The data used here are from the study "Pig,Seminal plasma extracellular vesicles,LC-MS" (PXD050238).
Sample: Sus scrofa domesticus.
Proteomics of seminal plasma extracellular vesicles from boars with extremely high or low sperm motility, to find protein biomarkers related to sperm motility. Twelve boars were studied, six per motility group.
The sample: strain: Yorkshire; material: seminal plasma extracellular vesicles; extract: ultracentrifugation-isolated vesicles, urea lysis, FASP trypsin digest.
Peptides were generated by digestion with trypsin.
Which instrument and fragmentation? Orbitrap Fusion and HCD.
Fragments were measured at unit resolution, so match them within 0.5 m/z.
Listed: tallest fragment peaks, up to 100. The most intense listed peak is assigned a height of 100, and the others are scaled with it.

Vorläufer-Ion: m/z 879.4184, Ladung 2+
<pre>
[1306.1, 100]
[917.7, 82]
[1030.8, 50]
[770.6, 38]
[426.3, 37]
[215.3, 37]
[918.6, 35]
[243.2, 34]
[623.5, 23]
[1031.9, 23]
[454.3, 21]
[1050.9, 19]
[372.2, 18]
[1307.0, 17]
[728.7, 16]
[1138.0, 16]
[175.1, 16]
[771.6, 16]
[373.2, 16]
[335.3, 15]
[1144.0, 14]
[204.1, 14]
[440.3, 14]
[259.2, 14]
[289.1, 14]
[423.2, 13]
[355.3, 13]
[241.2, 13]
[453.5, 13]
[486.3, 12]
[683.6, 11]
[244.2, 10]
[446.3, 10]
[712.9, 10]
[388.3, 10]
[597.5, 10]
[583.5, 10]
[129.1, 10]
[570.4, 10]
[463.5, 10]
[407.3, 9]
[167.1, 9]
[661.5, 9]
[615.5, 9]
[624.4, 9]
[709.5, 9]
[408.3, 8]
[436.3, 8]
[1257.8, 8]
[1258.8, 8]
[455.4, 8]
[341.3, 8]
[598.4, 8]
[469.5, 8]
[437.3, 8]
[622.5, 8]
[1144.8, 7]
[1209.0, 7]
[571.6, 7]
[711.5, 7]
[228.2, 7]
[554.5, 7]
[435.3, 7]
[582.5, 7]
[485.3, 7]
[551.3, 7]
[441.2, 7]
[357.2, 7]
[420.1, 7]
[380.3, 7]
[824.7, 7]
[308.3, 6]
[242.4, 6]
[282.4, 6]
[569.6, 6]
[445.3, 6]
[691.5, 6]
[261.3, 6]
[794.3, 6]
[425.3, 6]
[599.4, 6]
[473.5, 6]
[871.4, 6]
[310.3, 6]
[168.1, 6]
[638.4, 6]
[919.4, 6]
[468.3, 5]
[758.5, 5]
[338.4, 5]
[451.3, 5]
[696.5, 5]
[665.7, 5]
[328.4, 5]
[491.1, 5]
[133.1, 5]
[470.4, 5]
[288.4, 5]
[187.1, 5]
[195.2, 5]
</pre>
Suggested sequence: LEEENLIFFC(cam)QMGK [secure]
Share of listed intensity explained: 40%
Bonds covered: 11 of 13
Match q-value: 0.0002
Neutral mass: 1756.822 Da
Assigned peaks: 917.7 -> y7, 1030.8 -> y8, 770.6 -> y6, 215.3 -> a2, 918.6 -> y7 M+1, 243.2 -> b2, 623.5 -> y5, 1031.9 -> y8 M+1, 372.2 -> b3, 728.7 -> b6, 771.6 -> y6 M+1, 335.3 -> y3, 1144.0 -> y9, 204.1 -> y2, 597.5 -> b5-H2O, 463.5 -> y4, 615.5 -> b5, 624.4 -> y5 M+1, 1257.8 -> y10, 1258.8 -> y10 M+1, 1144.8 -> y9 M+1, 711.5 -> b6-NH3, 824.7 -> b7-NH3, 473.5 -> a4, 758.5 -> y12++